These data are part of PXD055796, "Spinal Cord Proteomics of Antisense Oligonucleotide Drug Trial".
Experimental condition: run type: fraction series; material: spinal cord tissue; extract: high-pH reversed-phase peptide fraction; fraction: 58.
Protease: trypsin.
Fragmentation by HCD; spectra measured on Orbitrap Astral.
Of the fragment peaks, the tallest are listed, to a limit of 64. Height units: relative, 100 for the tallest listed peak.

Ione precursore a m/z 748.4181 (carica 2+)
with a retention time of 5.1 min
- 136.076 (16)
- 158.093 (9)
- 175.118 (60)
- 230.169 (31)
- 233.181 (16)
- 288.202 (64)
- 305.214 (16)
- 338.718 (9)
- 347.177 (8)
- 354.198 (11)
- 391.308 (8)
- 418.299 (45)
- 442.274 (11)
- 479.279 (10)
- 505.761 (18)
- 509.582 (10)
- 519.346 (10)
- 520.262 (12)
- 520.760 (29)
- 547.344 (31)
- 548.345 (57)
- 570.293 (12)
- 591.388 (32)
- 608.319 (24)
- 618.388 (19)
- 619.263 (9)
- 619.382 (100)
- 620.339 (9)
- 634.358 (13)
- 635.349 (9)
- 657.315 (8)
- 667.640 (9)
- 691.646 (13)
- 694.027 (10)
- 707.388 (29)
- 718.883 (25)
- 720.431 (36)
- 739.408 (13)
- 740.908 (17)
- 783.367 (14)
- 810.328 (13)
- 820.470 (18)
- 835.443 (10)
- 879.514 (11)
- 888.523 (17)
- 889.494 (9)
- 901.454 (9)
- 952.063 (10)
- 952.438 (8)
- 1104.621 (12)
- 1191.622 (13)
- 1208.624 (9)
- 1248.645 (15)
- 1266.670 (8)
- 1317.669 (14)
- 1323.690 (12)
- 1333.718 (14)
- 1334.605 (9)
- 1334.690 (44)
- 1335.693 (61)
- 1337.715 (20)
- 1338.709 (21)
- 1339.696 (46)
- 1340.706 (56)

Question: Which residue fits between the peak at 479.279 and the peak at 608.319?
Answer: The gap is 129.040, which matches glutamate (E), residue mass 129.043.

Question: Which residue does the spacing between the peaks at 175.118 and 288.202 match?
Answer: A difference of 113.084 is observed; it matches leucine or isoleucine (L/I), residue mass 113.084.

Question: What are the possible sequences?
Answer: [+304.2071]-SSEVLSATELR
ID confidence: 0.99

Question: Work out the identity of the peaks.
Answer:
m/z 158.093: y1-17
m/z 175.118: y1
m/z 288.202: y2
m/z 305.214: intact tag
m/z 479.279: b2
m/z 608.319: b3
m/z 707.388: b4
m/z 739.408: precursor-18(2+)
m/z 820.470: b5
m/z 888.523: y8
m/z 889.494: b6-18
m/z 1208.624: b9

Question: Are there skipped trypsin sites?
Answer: There are none.